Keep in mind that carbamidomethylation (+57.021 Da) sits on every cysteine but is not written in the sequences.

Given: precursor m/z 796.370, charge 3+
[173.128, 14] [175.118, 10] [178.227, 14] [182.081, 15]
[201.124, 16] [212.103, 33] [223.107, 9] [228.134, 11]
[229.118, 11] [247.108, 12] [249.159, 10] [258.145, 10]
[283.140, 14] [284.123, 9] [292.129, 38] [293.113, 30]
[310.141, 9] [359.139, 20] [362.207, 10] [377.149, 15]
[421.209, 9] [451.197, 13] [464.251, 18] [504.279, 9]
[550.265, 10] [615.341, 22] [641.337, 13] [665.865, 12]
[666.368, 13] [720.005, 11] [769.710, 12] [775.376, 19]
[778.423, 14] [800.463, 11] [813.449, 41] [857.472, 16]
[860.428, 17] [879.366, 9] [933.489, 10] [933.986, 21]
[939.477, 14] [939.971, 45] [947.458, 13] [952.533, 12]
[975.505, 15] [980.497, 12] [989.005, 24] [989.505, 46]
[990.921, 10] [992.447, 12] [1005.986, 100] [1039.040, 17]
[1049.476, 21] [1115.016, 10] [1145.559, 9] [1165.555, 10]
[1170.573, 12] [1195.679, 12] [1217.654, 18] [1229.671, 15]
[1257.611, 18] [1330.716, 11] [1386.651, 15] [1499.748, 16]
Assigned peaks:
ion	m/z
y1	175.12
b3-H2O	212.10
internal PGE	284.12
b4-H2O	359.14
b4	377.15
y4	504.28
y5	641.34
y19+++	720.01
y18++	1005.99
y20++	1115.02
y21++	1165.56
y10	1170.57
y11	1257.61
y12	1386.65
y13	1499.75
ID: GTAM(+15.99)PGEEVLESSQ(+0.98)EALHVTER (confidence 85%)
Modified residues: oxidation on M4 and deamidation on Q14; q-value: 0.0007; Protein match: Gremlin-1 (GREM1, O60565); Location: 65-86; Taxon: Homo sapiens; Residues whose order the peaks leave open: P5-V9, S13-L17, V19-E21

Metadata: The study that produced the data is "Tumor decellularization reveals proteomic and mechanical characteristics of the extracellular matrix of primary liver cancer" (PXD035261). Origin (species): Homo sapiens. Enzyme: trypsin. Fragmentation was carried out by HCD, with Orbitrap Fusion Lumos as the instrument.